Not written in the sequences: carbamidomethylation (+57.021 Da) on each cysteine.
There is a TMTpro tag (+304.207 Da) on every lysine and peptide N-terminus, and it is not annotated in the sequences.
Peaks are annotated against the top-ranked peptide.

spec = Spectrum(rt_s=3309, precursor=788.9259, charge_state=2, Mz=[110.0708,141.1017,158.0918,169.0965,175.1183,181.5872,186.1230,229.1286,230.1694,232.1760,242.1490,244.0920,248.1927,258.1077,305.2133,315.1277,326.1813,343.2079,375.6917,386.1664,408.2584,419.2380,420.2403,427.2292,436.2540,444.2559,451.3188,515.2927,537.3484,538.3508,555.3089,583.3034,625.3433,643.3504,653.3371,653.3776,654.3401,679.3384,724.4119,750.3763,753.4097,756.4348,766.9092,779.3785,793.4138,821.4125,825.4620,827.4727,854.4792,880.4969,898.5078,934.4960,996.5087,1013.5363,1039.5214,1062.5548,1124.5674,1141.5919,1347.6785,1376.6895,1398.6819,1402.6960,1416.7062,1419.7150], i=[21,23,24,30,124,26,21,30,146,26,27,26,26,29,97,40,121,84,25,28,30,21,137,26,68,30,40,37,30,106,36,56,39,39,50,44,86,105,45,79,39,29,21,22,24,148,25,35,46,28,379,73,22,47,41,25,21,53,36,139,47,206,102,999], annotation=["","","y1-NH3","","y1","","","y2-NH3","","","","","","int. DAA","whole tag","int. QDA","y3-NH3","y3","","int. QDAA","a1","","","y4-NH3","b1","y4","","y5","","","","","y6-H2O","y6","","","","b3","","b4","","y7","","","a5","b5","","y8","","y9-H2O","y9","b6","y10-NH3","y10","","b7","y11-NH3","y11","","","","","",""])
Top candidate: MQDAAIQATPAR, 0.99
Modifications: only the fixed ones
Calculated mass: 1575.8364 Da
Error: +0.6 ppm
Intensity explained: 41%
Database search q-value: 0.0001
Species: Mus musculus
Order taken from the database: P10-A11

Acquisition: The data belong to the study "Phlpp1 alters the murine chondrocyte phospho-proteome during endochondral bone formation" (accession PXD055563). Sample species: Mus musculus. Enzyme used for proteolysis: trypsin. Instrument: Orbitrap Fusion Lumos.